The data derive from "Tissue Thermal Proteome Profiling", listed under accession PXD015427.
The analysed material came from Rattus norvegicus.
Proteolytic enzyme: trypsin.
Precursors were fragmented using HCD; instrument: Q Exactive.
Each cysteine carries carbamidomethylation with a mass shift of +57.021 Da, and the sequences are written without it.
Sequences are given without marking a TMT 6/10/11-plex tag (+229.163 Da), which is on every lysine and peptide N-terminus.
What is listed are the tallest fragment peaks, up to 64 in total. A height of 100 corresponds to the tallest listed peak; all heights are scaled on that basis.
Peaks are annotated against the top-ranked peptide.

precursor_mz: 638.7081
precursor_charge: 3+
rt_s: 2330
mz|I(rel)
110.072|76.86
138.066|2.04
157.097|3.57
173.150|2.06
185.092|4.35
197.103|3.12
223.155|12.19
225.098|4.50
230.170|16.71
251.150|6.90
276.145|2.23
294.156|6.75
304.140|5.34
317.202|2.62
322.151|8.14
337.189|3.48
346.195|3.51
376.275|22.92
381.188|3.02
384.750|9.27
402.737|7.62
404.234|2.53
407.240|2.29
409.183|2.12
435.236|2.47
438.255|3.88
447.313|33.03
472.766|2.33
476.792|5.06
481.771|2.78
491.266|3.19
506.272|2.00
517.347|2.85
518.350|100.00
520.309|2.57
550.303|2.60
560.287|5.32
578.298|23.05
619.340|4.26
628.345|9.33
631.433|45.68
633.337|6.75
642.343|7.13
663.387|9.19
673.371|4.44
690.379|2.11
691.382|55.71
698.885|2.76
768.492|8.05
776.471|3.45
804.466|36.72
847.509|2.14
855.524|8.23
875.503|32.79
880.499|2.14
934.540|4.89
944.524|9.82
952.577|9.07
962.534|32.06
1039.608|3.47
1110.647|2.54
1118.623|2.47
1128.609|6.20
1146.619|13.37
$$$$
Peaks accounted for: [(376.275, "y1 +K"), (447.313, "y2 +A"), (518.350, "y3 +A"), (631.433, "y4 +I"), (768.492, "y5 +H"), (384.750, "y5²⁺"), (855.524, "y6 +S"), (952.577, "y7 +P"), (476.792, "y7²⁺"), (1039.608, "y8 +S"), (520.309, "y8²⁺"), (1110.647, "y9 +A"), (317.202, "b1 +S"), (404.234, "b2 +S"), (491.266, "b3 +S"), (578.298, "b4 +S"), (691.382, "b5 +L"), (804.466, "b6 +L"), (875.503, "b7 +A"), (962.534, "b8 +S"), (1146.619, "b10 +PS"), (642.343, "b11²⁺ +H"), (698.885, "b12²⁺ +I"), (560.287, "b4-H2O"), (673.371, "b5-H2O"), (944.524, "b8-H2O"), (1128.609, "b10-H2O"), (633.337, "b11-H2O²⁺"), (550.303, "a4"), (663.387, "a5"), (776.471, "a6"), (847.509, "a7"), (934.540, "a8"), (1118.623, "a10"), (157.097, "int SP-CO"), (185.092, "int SP"), (197.103, "int SH-CO"), (223.155, "int HI-CO"), (225.098, "int SH"), (251.150, "int HI"), (304.140, "int PSH-H2O"), (322.151, "int PSH"), (409.183, "int SPSH"), (435.236, "int PSHI"), (506.272, "int PSHIA"), (110.072, "imm H"), (230.170, "intact tag")]
Matches:
* SSSSLLASPSHIAAK (99%)
Molecular formula: C78[13C]8H146N20[15N]2O26; Calculated monoisotopic mass: 1913.0988 Da; Mass error: +1.9 ppm; Matched intensity: 91%; Bonds covered: 14 of 14; Measured neutral mass: 1913.102 Da